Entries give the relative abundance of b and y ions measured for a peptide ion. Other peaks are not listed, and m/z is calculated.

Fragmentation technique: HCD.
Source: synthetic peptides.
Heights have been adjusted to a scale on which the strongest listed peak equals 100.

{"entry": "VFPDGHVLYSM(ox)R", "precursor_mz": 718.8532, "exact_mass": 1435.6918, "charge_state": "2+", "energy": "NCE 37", "m_z": [175.119,247.144,322.154,409.186,461.234,489.745,547.258,572.250,595.785,653.304,669.319,685.334,752.373,784.402,921.461,978.483,1093.510,1190.562], "RelativeIntensity": [40,29,8,35,29,25,25,46,75,17,21,100,8,69,6,19,17,23], "assignment": ["y1","b2","y2","y3","y7 2+","y8 2+","y9 2+","y4","y10 2+","b6","y11 2+","y5","b7","y6","y7","y8","y9","y10"]}

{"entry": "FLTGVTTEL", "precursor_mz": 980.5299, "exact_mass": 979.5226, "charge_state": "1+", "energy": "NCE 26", "m_z": [261.145,261.160,362.207,419.229,463.240,518.297,562.308,619.345,720.377,833.461,849.435], "RelativeIntensity": [9,8,23,34,43,100,8,75,74,4,54], "assignment": ["y2","b2","b3","b4","y4","b5","y5","b6","y7","y8","b8"]}

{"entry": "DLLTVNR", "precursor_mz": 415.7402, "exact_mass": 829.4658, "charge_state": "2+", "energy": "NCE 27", "m_z": [175.119,229.118,289.162,301.685,342.202,388.230,443.250,489.278,602.362], "RelativeIntensity": [5,47,6,4,4,24,2,100,98], "assignment": ["y1","b2","y2","y5 2+","b3","y3","b4","y4","y5"]}